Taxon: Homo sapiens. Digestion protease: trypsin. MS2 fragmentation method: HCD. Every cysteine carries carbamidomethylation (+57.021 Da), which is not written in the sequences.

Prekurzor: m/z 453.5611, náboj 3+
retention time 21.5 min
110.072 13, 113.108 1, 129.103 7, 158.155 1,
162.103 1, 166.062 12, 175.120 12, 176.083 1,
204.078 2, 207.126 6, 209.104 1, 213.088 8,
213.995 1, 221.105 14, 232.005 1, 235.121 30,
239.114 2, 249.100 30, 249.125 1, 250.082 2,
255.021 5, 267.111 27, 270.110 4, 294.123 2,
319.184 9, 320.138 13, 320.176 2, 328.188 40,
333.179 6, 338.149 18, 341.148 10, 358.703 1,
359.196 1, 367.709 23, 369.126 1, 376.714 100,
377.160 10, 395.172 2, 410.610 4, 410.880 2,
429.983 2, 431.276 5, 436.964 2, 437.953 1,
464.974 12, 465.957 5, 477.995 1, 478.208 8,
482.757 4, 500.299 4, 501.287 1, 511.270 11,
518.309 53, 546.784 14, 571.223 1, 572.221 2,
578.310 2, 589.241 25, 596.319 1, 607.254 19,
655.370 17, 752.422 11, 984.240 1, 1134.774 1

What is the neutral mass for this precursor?
Evaluating 3 × (m/z − 1.00728) gives 1357.661 Da.

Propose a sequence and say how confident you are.
  EHAGPDPHSQKR 99%

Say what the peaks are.
175.12 y1, 431.28 y3, 518.31 y4, 655.37 y5, 328.19 y5(2+), 752.42 y6, 376.71 y6(2+), 482.76 y8(2+), 511.27 y9(2+), 546.78 y10(2+), 267.11 b2, 338.15 b3, 395.17 b4, 607.25 b6, 500.30 y4-H2O, 501.29 y4-NH3, 319.18 y5-H2O(2+), 367.71 y6-H2O(2+), 249.10 b2-H2O, 320.14 b3-H2O, 377.16 b4-H2O, 589.24 b6-H2O, 239.11 a2, 207.13 internal-PH-CO, 209.10 internal-HA, 213.09 internal-PD, 235.12 internal-PH, 270.11 internal-GPD, 341.15 internal-AGPD, 578.31 internal-PHSQK, 110.07 imm. H

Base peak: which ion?
m/z 376.714 is y6(2+): the last 6 residues (PHSQKR), charge 2+.